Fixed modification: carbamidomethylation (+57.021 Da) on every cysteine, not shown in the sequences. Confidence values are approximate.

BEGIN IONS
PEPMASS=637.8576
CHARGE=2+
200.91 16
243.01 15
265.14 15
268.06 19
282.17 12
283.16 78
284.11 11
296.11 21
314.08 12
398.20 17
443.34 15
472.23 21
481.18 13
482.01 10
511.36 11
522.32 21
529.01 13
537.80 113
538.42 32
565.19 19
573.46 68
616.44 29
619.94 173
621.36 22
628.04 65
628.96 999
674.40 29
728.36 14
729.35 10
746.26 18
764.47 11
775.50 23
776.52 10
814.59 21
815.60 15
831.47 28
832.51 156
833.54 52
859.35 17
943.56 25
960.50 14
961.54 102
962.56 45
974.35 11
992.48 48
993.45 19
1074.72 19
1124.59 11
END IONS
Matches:
1. EAIEGTYIDK[Label:2H(4)]K[Label:2H(4)], 0.99
Chemical formula: C56H83[2H]8N13O20
Monoisotopic mass: 1273.7005 Da
Precursor mass error: +0.1 ppm
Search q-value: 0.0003
Species: Homo sapiens
Neutral mass: 1273.701 Da
Assignments:
283.16,y2
511.36,y4
674.40,y5
775.50,y6
832.51,y7
961.54,y8
537.80,y9++
573.46,y10++
992.48,b9
1124.59,b10
814.59,y7-H2O
943.56,y8-H2O
296.11,b3-H2O
628.96,precursor-H2O++
776.52,y6 isotope
833.54,y7 isotope
962.56,y8 isotope
993.45,b9 isotope

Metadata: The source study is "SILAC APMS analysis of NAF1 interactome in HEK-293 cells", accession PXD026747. The biological source of the sample is Homo sapiens. SILAC (light/medium/heavy) GFP-Trap IP, SDS-PAGE, ten gel slices, in-gel trypsin digestion, nanoLC on LTQ Orbitrap Elite, CID in ion trap. Sample conditions: strain: Flp-In T-REx 293; material: cells; time: 3 h induction. Digestion was done with trypsin. The data come from LTQ Orbitrap Elite. Low-resolution MS/MS; allow 0.5 m/z on fragment masses.